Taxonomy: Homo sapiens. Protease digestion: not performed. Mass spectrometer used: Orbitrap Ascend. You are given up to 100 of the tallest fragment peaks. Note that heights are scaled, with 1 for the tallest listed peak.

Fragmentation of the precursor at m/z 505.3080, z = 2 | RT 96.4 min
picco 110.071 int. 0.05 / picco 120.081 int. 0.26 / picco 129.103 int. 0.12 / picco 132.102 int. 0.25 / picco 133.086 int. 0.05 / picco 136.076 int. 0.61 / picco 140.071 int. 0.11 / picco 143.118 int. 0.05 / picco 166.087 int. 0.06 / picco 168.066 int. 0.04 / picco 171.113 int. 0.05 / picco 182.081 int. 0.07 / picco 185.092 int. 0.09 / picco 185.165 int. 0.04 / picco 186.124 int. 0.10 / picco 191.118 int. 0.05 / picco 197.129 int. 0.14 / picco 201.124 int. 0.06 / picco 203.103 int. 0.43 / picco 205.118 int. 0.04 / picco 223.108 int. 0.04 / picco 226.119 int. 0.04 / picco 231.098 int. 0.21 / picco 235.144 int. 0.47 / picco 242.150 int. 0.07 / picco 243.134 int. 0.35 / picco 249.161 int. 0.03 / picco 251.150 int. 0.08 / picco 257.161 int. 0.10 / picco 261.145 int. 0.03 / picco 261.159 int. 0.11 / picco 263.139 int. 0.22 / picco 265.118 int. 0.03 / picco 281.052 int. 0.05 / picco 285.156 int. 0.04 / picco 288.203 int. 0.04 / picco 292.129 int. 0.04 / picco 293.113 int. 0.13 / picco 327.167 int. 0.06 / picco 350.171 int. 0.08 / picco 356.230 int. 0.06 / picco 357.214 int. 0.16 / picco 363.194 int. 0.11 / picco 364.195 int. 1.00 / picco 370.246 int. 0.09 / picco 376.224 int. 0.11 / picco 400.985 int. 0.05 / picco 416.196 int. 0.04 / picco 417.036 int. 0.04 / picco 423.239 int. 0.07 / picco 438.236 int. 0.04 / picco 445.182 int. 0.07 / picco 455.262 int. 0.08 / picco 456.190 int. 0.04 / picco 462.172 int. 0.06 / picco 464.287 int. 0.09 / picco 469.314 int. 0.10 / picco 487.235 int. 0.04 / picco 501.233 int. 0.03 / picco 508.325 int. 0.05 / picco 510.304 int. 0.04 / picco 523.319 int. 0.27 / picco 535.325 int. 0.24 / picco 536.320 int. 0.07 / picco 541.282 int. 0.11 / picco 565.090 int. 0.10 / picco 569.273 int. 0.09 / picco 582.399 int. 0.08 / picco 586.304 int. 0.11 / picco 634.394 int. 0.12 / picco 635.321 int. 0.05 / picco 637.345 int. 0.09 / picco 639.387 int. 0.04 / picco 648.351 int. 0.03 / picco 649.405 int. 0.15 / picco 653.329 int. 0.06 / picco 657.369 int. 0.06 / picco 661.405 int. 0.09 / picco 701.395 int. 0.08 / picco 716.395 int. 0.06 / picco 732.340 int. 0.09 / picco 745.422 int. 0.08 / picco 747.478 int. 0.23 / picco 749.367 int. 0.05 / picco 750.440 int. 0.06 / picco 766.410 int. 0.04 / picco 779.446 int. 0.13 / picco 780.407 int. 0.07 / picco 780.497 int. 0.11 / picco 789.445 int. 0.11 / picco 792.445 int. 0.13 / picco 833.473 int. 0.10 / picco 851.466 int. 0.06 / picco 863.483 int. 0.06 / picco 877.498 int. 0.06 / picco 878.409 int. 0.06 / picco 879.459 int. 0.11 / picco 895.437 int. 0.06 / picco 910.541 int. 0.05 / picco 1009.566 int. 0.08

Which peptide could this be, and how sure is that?
1. VYLVAGKLF (very strong)

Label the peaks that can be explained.
120.081: immonium F | 136.076: immonium Y | 166.087: y1 | 235.144: a2 | 257.161: int AGK | 261.159: y2-H2O | 263.139: b2 | 356.230: int VAGK | 370.246: int AGKL | 376.224: b3 | 464.287: y4 | 535.325: y5 | 634.394: y6 | 747.478: y7 | 910.541: y8

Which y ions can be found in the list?
y1, y4, y5, y6, y7 and y8.